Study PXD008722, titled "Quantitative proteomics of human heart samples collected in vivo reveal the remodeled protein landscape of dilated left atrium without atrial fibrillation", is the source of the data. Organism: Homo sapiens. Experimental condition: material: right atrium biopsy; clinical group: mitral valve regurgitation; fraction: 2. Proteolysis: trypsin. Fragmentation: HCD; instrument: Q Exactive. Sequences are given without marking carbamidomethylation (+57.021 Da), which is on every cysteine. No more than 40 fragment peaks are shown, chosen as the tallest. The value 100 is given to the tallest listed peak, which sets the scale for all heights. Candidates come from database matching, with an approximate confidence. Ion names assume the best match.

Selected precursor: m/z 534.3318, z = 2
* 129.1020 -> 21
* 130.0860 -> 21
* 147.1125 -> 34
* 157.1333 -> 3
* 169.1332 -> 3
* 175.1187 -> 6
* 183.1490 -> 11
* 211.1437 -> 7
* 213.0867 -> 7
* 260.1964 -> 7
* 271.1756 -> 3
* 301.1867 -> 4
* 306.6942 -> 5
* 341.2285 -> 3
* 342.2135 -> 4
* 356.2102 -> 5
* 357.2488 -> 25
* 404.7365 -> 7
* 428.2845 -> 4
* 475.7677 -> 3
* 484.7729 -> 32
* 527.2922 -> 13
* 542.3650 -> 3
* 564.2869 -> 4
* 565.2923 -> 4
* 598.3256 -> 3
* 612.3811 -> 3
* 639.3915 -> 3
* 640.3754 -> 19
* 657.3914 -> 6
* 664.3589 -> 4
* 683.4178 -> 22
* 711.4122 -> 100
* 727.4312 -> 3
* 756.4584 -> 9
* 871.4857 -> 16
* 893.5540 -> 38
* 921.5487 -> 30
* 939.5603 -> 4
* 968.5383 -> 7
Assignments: 147.1125 [y1]; 260.1964 [y2]; 357.2488 [y3]; 428.2845 [y4]; 727.4312 [y7]; 341.2285 [b3]; 527.2922 [b5]; 640.3754 [b6]; 711.4122 [b7]; 356.2102 [b7(2+)]; 404.7365 [b8(2+)]; 921.5487 [b9]; 129.1020 [y1-18]; 130.0860 [y1-17]; 157.1333 [a2]; 612.3811 [a6]; 683.4178 [a7]; 893.5540 [a9]; 183.1490 [int. PL-28]; 211.1437 [int. PL]
Assignment: ALRGEIAPLK
Posterior probability: 99%
Runners-up: nothing close
Mods: none | Molecular formula: C48H86N14O13 | Cleavages seen: 6 of 9 | Protein's organism: Homo sapiens | Measured neutral mass: 1066.649 Da | Residues whose order the peaks leave open: A1-R3, G4-E5
Another precursor seems to contribute: VPDVDIKGPK (2+, m/z 534.31): 301.1867 [y3]; 542.3650 [y5]; 657.3914 [y6]; 756.4584 [y7]; 871.4857 [y8]; 968.5383 [y9]